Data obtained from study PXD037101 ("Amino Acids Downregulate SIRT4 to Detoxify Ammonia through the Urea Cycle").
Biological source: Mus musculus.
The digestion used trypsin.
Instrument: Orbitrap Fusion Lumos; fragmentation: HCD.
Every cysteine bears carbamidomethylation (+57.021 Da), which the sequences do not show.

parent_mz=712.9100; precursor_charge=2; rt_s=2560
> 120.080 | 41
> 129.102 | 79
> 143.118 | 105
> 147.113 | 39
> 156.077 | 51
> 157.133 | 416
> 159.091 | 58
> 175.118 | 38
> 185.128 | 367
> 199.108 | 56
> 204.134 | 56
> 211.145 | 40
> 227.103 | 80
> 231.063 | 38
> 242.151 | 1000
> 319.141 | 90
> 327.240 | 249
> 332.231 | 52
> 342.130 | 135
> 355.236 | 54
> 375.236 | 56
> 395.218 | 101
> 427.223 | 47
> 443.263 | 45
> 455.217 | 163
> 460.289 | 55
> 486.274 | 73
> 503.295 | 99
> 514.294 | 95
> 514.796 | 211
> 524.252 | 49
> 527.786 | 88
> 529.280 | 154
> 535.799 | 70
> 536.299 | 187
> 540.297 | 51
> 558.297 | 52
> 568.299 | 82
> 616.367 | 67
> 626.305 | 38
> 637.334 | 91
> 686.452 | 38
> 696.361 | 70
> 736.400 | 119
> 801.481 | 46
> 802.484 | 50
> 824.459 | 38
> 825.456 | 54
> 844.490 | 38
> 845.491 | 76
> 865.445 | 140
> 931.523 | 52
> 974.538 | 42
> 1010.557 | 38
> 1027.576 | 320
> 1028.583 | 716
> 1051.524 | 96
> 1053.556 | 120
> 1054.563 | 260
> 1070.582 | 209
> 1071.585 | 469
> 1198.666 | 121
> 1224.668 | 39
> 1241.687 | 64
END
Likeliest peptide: AIGLPEDLIQK[+43.0058]GK (fairly high)
Explained intensity: 42%
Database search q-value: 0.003
Protein: Fatty acid-binding protein, liver (Fabp1, P12710)
Species: Mus musculus
Measured neutral mass: 1423.805 Da
Labelled peaks:
m/z 147.11: y1
m/z 204.13: y2
m/z 375.24: y3
m/z 503.30: y4
m/z 616.37: y5
m/z 844.49: y7
m/z 1070.58: y9
m/z 535.80: y9++
m/z 185.13: b2
m/z 242.15: b3
m/z 355.24: b4
m/z 696.36: b7
m/z 129.10: y1-H2O
m/z 486.27: y4-NH3
m/z 1053.56: y9-NH3
m/z 157.13: a2
m/z 327.24: a4
m/z 342.13: int PED
m/z 455.22: int LPED
m/z 568.30: int PEDLI